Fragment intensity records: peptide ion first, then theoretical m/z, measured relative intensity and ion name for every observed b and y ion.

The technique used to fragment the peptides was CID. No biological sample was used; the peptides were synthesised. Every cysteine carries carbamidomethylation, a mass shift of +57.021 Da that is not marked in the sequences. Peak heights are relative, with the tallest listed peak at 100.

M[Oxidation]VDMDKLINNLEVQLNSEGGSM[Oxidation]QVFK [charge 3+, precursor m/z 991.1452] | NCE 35
294.181[7.0] [y2] / 362.138[3.3] [b3] / 378.191[8.2] [y6++] / 393.250[10.9] [y3] / 425.196[4.2] [b7++] / 435.213[8.7] [y8++] /
493.179[3.5] [b4] / 521.308[16.5] [y4] / 543.250[7.0] [y10++] / 600.272[6.1] [y11++] / 608.205[9.9] [b5] / 652.323[18.7] [b11++] /
656.814[9.2] [y12++] / 668.344[15.0] [y5] / 716.844[24.7] [b12++] / 720.843[17.5] [y13++] / 736.300[16.3] [b6] / 755.376[24.2] [y6] /
766.378[22.2] [b13++] / 770.377[30.0] [y14++] / 812.397[52.1] [y7] / 830.408[41.6] [b14++] / 849.384[17.5] [b7] / 869.419[100.0] [y8] /
886.950[58.6] [b15++] / 891.441[24.3] [y16++] / 943.971[42.3] [b16++] / 948.462[65.3] [y17++] / 962.469[52.2] [b8] / 998.461[16.5] [y9] /
1005.483[11.9] [y18++] / 1052.008[23.7] [b18++] / 1062.026[13.5] [y19++] / 1076.511[23.0] [b9] / 1080.519[28.8] [b19++] / 1085.493[67.2] [y10] /
1118.568[13.8] [y20++] / 1152.546[24.3] [b21++] / 1182.615[40.7] [y21++] / 1190.554[11.9] [b10] / 1199.536[59.2] [y11] / 1226.064[25.5] [b22++] /
1240.129[7.7] [y22++] / 1290.093[17.1] [b23++] / 1303.638[21.1] [b11] / 1305.649[12.9] [y23++] / 1312.620[33.9] [y12] / 1339.627[95.7] [b24++] /
1413.161[71.4] [b25++] / 1432.681[22.7] [b12] / 1440.679[16.5] [y13] / 1531.750[24.5] [b13] / 1539.747[6.4] [y14] / 1659.808[7.9] [b14] /
1668.790[3.8] [y15] / 1772.892[3.3] [b15] / 1781.874[1.0] [y16] / 1886.935[2.2] [b16] / 1973.967[0.7] [b17]

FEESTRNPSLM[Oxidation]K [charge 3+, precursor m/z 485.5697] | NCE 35
147.113[0.2] [y1] / 204.120[0.4] [y3++] / 277.118[14.0] [b2] / 294.148[0.4] [y2] / 296.162[3.3] [y5++] / 353.184[0.5] [y6++] /
375.674[1.6] [b6++] / 406.161[3.1] [b3] / 407.232[1.5] [y3] / 431.234[1.2] [y7++] / 432.696[3.1] [b7++] / 481.222[0.1] [b8++] /
481.758[0.1] [y8++] / 493.193[1.2] [b4] / 494.264[1.0] [y4] / 524.738[0.3] [b9++] / 525.274[11.1] [y9++] / 581.280[10.1] [b10++] /
589.795[100.0] [y10++] / 591.317[6.5] [y5] / 594.241[0.1] [b5] / 654.317[10.3] [y11++] / 654.798[9.4] [b11++] / 705.360[1.6] [y6] /
750.342[0.6] [b6] / 864.385[0.8] [b7] / 1048.469[0.1] [b9] / 1161.553[0.1] [b10] / 1178.583[0.1] [y10]

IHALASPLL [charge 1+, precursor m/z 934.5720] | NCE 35
322.187[16.8] [b3] / 342.239[10.1] [y3] / 429.271[4.6] [y4] / 435.271[14.2] [b4] / 500.308[1.5] [y5] / 506.309[36.9] [b5] /
593.341[100.0] [b6] / 613.392[4.2] [y6] / 684.429[15.2] [y7] / 690.393[5.3] [b7] / 803.477[58.1] [b8] / 821.488[6.1] [y8]

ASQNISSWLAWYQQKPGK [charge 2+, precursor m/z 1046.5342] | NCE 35
301.187[17.9] [y3] / 401.178[6.6] [b4] / 429.282[16.1] [y4] / 514.262[16.5] [b5] / 553.293[2.3] [y9++] / 557.341[15.2] [y5] /
601.294[8.5] [b6] / 685.399[18.9] [y6] / 688.326[7.7] [b7] / 746.391[1.9] [y12++] / 846.449[12.5] [y14++] / 848.462[84.1] [y7] /
874.405[21.4] [b8] / 896.444[9.8] [b15++] / 903.470[12.5] [y15++] / 944.971[4.2] [b16++] / 967.500[14.6] [y16++] / 973.481[5.4] [b17++] /
987.489[19.9] [b9] / 1011.016[18.5] [y17++] / 1034.542[82.1] [y8] / 1058.526[10.7] [b10] / 1105.579[100.0] [y9] / 1218.663[57.8] [y10] /
1244.606[22.3] [b11] / 1404.742[30.7] [y11] / 1407.669[22.1] [b12] / 1491.774[31.4] [y12] / 1535.728[9.9] [b13] / 1578.806[59.6] [y13] /
1663.786[10.5] [b14] / 1691.890[4.6] [y14] / 1791.881[14.8] [b15] / 1805.933[3.8] [y15] / 1888.934[0.3] [b16] / 1945.956[0.6] [b17]

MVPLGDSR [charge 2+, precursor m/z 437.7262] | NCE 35
175.119[0.3] [y1] / 231.116[16.7] [b2] / 262.151[4.6] [y2] / 274.145[0.1] [y5++] / 322.672[100.0] [y6++] / 328.169[0.5] [b3] /
372.206[0.5] [y7++] / 377.178[0.3] [y3] / 441.253[0.1] [b4] / 498.274[0.2] [b5] / 547.283[0.7] [y5] / 613.301[1.2] [b6] /
644.336[49.3] [y6] / 700.333[1.2] [b7] / 743.405[0.3] [y7]

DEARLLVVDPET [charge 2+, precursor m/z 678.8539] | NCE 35
245.077[1.0] [b2] / 249.108[1.6] [y2] / 316.114[0.8] [b3] / 346.161[18.2] [y3] / 399.229[1.0] [b7++] / 461.188[64.9] [y4] /
472.215[2.7] [b4] / 506.277[1.0] [b9++] / 521.301[1.1] [y9++] / 554.803[2.9] [b10++] / 556.819[2.7] [y10++] / 560.256[21.3] [y5] /
585.299[4.8] [b5] / 619.325[28.8] [b11++] / 621.340[9.9] [y11++] / 659.325[18.7] [y6] / 698.383[20.0] [b6] / 772.409[4.4] [y7] /
797.452[24.7] [b7] / 885.493[3.3] [y8] / 896.520[100.0] [b8] / 1011.547[27.0] [b9] / 1041.594[0.8] [y9] / 1108.600[2.5] [b10] /
1112.631[1.2] [y10] / 1237.642[1.4] [b11] / 1241.674[0.1] [y11]

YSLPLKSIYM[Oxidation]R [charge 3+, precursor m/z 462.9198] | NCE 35
175.119[2.2] [y1] / 243.112[1.6] [y3++] / 251.103[10.9] [b2] / 299.655[0.7] [y4++] / 322.154[1.2] [y2] / 343.171[1.9] [y5++] /
351.713[0.4] [b6++] / 364.187[1.7] [b3] / 395.229[1.5] [b7++] / 407.218[1.3] [y6++] / 463.760[0.1] [y7++] / 485.218[13.4] [y3] /
512.286[100.0] [y8++] / 533.303[0.5] [b9++] / 568.828[48.4] [y9++] / 574.324[1.2] [b5] / 598.302[1.8] [y4] / 606.820[2.7] [b10++] /
612.344[36.1] [y10++] / 685.334[3.8] [y5] / 702.419[1.5] [b6] / 789.451[1.8] [b7] / 813.429[0.6] [y6] / 902.535[0.5] [b8] /
926.513[0.1] [y7]

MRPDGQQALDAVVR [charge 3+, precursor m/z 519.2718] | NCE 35
175.119[5.5] [y1] / 187.132[1.9] [y3++] / 193.104[0.1] [b3++] / 274.187[10.7] [y2] / 279.129[1.3] [b5++] / 280.164[1.3] [y5++] /
288.149[9.3] [b2] / 336.706[5.6] [y6++] / 343.158[14.7] [b6++] / 372.224[6.9] [y7++] / 373.256[16.3] [y3] / 385.202[2.1] [b3] /
407.187[45.2] [b7++] / 436.253[10.9] [y8++] / 442.706[97.1] [b8++] / 444.293[31.5] [y4] / 499.248[100.0] [b9++] / 500.229[18.4] [b4] /
500.283[18.4] [y9++] / 528.793[3.3] [y10++] / 556.761[35.1] [b10++] / 557.250[35.1] [b5] / 559.320[76.0] [y5] / 586.307[2.0] [y11++] /
592.280[22.1] [b11++] / 634.833[11.5] [y12++] / 641.814[24.4] [b12++] / 672.404[59.4] [y6] / 685.309[11.5] [b6] / 691.348[17.4] [b13++] /
712.884[3.0] [y13++] / 743.441[27.8] [y7] / 813.367[5.1] [b7] / 871.500[5.2] [y8] / 884.404[6.9] [b8] / 997.488[0.1] [b9] /
999.558[0.2] [y9] / 1183.552[0.2] [b11]